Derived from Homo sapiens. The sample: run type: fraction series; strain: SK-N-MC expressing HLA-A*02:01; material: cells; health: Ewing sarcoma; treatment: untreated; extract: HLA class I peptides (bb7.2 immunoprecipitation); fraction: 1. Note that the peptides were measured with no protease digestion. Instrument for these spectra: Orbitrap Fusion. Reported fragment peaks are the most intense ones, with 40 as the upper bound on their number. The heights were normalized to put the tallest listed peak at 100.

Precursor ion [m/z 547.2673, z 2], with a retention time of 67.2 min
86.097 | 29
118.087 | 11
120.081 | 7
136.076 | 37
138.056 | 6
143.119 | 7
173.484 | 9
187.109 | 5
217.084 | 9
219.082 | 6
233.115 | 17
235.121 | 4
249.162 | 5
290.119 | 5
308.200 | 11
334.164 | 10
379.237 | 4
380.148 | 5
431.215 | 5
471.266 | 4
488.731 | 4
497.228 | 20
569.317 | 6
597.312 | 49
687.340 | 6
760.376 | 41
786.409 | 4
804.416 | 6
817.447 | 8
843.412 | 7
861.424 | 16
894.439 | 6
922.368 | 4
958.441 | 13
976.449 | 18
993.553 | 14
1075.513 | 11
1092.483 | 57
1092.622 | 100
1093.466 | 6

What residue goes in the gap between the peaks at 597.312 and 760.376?
The gap equals 163.064 and corresponds to tyrosine (Y), which has a residue mass of 163.063.

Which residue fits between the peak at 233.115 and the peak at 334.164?
The two peaks differ by 101.049; this matches threonine (T), residue mass 101.048.

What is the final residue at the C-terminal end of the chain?
Valine, V.

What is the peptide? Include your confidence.
AM[+15.9949]APPIYTDV, 0.99

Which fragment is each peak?
86.097 immonium L/I | 118.087 y1 | 136.076 immonium Y | 217.084 TD internal | 219.082 b2 | 233.115 y2 | 290.119 b3 | 308.200 PPI internal | 334.164 y3 | 379.237 APPI internal | 380.148 YTD internal | 471.266 PPIY internal | 497.228 y4 | 569.317 a6 | 597.312 b6 | 687.340 PPIYTD internal | 760.376 b7 | 786.409 y7-H2O | 804.416 y7 | 843.412 b8-H2O | 861.424 b8 | 958.441 b9-H2O | 976.449 b9

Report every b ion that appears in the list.
b2, b3, b6, b7, b8 and b9.

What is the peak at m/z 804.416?
m/z 804.416 = y7; the last 7 residues (PPIYTDV), charge 1+.

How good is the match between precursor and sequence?
Error in ppm: +3.6 (calculated m/z 547.2654).

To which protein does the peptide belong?
Cytochrome c1, heme protein, mitochondrial (CYC1, P08574), residues 243 to 252.